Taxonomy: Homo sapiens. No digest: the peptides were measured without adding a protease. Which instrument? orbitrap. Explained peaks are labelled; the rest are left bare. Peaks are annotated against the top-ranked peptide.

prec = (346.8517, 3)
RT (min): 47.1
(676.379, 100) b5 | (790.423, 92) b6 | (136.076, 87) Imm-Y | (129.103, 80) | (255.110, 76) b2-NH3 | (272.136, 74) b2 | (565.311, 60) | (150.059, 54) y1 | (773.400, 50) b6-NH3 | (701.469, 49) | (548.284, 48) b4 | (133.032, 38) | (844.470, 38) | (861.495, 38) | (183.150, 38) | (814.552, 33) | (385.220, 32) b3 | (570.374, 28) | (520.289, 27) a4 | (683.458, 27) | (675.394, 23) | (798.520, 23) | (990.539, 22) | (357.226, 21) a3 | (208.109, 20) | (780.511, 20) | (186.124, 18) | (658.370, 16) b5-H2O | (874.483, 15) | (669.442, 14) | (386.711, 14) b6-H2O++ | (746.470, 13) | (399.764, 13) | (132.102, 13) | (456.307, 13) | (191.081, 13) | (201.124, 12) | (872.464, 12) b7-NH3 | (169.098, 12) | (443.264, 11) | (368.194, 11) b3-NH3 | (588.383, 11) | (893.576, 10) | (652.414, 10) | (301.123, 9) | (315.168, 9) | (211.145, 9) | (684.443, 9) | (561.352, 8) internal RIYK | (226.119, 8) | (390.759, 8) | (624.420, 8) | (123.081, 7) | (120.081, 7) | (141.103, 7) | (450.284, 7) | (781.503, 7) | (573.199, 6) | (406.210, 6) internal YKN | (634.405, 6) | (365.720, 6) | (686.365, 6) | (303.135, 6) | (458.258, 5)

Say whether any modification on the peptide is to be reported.
No.

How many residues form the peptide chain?
Residues: 8.

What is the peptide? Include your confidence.
DRIYKNVM
Posterior probability: 0.99

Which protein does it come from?
Fatty acid CoA ligase Acsl3 (ACSL3, O95573), residues 388 to 395 (not unique: other genes encoding it, 1).